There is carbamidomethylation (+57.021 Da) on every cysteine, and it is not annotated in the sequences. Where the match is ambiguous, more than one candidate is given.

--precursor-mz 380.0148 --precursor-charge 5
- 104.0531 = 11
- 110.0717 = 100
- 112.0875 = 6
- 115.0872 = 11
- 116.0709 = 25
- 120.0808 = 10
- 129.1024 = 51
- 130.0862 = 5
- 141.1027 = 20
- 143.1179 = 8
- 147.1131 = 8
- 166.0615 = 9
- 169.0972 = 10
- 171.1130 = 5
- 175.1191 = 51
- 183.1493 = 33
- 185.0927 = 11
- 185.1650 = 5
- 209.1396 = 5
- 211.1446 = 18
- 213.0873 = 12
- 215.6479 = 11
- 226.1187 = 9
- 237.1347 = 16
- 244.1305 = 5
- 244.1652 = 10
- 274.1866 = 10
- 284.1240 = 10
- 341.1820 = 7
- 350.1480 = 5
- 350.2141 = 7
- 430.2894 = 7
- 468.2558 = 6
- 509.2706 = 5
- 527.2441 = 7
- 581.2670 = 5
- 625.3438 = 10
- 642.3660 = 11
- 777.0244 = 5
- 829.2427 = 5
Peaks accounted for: 110.07: Imm-H, 112.09: Imm-R-NH3, 141.10: a2, 169.10: b2, 175.12: y1, 183.15: int(PI-CO), 185.09: int(PD-CO), 209.14: int(VH-CO), 211.14: int(PI), 213.09: int(PD), 215.65: y3 2+, 237.13: int(VH), 244.13: int(DK), 284.12: b3, 341.18: int(PDK), 350.15: int(HPD), 430.29: y3, 468.26: int(PDVR), 509.27: b5, 625.34: y5-NH3, 642.37: y5
Peptide call: APDKPADPIIVHPDVRR
How sure: strong
PTMs: none
Formula: C84H138N26O24
Calculated monoisotopic mass: 1895.0377 Da
Protein: 3-methylmercaptopropionyl-CoA dehydrogenase (acaD, Q0KEG1)
Protein's organism: Cupriavidus necator

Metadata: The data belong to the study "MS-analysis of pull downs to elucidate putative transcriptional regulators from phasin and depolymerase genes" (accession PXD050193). The sample under study is from Cupriavidus necator H16. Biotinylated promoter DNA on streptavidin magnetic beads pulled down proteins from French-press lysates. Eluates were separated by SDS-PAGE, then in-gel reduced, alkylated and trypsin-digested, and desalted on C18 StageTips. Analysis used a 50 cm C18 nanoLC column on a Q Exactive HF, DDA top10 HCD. Proteins were subjected to digestion with trypsin. The instrument used was Q Exactive HF. The peak lists were processed by MaxQuant, which moves fragments of known charge to their 1+ m/z.